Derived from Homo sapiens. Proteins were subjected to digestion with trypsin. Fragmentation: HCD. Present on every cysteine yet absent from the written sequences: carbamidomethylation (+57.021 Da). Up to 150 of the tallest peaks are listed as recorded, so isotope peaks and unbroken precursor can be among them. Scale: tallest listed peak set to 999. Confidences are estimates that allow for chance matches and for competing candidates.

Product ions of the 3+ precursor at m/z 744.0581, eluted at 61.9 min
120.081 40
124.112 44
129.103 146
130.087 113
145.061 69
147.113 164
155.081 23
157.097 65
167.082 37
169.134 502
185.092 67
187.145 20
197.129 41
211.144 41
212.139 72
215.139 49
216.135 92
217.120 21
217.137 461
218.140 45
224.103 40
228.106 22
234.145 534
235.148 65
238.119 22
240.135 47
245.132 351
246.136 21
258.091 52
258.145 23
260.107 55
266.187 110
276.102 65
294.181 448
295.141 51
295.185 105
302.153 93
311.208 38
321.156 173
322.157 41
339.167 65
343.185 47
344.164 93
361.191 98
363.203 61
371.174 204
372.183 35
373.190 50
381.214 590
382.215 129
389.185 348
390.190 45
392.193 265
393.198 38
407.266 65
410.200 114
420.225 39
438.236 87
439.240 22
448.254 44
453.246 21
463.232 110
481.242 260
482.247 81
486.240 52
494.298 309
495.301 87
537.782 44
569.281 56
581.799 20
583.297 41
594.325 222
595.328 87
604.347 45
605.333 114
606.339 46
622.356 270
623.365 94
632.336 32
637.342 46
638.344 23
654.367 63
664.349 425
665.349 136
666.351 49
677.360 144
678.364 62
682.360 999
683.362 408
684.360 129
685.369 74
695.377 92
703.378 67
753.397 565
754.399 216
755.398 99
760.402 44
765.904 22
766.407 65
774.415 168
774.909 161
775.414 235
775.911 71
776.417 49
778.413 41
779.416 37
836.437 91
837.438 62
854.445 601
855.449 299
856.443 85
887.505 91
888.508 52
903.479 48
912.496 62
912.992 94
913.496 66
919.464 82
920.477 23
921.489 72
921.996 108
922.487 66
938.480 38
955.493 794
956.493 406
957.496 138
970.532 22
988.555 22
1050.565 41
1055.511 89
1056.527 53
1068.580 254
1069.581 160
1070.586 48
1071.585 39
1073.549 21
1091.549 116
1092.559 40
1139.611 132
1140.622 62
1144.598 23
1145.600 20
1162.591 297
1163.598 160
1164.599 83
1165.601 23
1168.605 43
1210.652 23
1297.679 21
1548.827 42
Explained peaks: y1 (147.11), y2 (234.15), y3 (381.21), y4 (494.30), y5 (622.36), y6 (753.40), y7 (854.45), y8 (955.49), y9 (1068.58), y10 (1139.61), y11 (1210.65), y12 (1297.68), y15 (1548.83), y18^2 (921.49), b2 (245.13), b3 (302.15), b4 (389.19), b5 (486.24), b6 (583.30), b7 (682.36), b9 (836.44), b12 (1091.55), b13 (1162.59), y1-18 (129.10), y1-17 (130.09), y2-18 (216.14), y2-17 (217.12), y3-18 (363.20), y5-18 (604.35), y5-17 (605.33), y9-18 (1050.57), y15-18^2 (765.90), y18-18^2 (912.50), y18-17^2 (912.99), b4-18 (371.17), b7-18 (664.35), b12-18 (1073.55), a2 (217.14), a4 (361.19), a7 (654.37), int(GS) (145.06), int(PG) (155.08), int(SP-28) (157.10), int(SP-18) (167.08), int(PV-28) (169.13), int(SP) (185.09), int(LT-28) (187.15), int(PV) (197.13), int(LT) (215.14), int(MGS-18) (258.09), int(MQ) (260.11), int(MGS) (276.10), int(PPV) (294.18), int(GSPP) (339.17), int(MQL) (373.19), int(PGPSA) (410.20), int(PPVPG) (448.25), int(PGPSAA) (481.24), imm F (120.08), a2 isotope (218.14), y2 isotope (235.15), b2 isotope (246.14), int(PPV) isotope (295.19), y3 isotope (382.22), b4 isotope (390.19), int(PGPSAA) isotope (482.25), y4 isotope (495.30), y5-17 isotope (606.34), y5 isotope (623.37), b7-18 isotope (665.35), b7-18 2nd isotope (666.35), b7 isotope (683.36), b7 2nd isotope (684.36), b7 3rd isotope (685.37), y6 isotope (754.40), y6 2nd isotope (755.40), b9 isotope (837.44), y7 isotope (855.45), y18-17^2 isotope (913.50), y18^2 isotope (922.00), y8 isotope (956.49), y8 2nd isotope (957.50), y9 isotope (1069.58), y9 2nd isotope (1070.59), y9 3rd isotope (1071.59), b12 isotope (1092.56), y10 isotope (1140.62), b13 isotope (1163.60), b13 2nd isotope (1164.60), b13 3rd isotope (1165.60)
Proposed sequence: LMGSPPVPGPSAALTTMQLFSK, 0.99
Molecular formula: C100H164N24O29S2 | Theoretical neutral mass: 2229.1537 Da | Precursor mass error: -0.6 ppm | Matched intensity: 78% | Protein match: F-box only protein 28 (FBXO28, Q9NVF7) | Species: Homo sapiens | Observed mass: 2229.152 Da | Stretches of unproven order: L1-M2, P8-G9